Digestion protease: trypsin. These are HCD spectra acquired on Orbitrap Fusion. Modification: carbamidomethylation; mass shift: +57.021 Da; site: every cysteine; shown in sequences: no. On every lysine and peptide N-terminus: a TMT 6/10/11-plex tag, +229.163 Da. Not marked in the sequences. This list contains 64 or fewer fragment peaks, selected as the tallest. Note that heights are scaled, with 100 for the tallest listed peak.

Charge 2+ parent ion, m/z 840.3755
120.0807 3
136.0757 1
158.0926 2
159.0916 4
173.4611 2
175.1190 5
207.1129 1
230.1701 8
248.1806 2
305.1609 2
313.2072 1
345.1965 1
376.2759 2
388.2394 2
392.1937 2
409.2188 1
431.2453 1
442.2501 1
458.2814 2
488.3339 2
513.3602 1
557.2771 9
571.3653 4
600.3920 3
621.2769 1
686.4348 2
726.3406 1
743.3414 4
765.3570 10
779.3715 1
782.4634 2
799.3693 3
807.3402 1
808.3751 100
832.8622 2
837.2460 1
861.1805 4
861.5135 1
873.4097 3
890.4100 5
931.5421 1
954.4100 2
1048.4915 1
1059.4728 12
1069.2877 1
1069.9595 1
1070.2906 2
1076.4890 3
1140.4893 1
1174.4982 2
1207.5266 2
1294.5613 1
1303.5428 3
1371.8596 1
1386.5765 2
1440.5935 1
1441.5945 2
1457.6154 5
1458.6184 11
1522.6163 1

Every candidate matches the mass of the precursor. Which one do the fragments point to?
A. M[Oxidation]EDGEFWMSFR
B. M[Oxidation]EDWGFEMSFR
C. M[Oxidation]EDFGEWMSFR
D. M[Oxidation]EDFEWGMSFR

Final answer: A, M[Oxidation]EDGEFWMSFR.

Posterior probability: 99%
Labelled peaks: 120.0807 (imm F); 158.0926 (y1-NH3); 159.0916 (imm W); 175.1190 (y1); 230.1701 (whole tag); 305.1609 (y2-NH3); 392.1937 (y3-NH3); 409.2188 (y3); 442.2501 (b2-CH4SO); 557.2771 (b3-CH4SO); 621.2769 (b3); 726.3406 (y5); 743.3414 (b5-CH4SO); 807.3402 (b5); 808.3751 (parent-CH4SO^2); 873.4097 (y6); 890.4100 (b6-CH4SO); 954.4100 (b6); 1059.4728 (y8); 1076.4890 (b7-CH4SO); 1140.4893 (b7); 1174.4982 (y9); 1207.5266 (b8-CH4SO); 1294.5613 (b9-CH4SO); 1303.5428 (y10)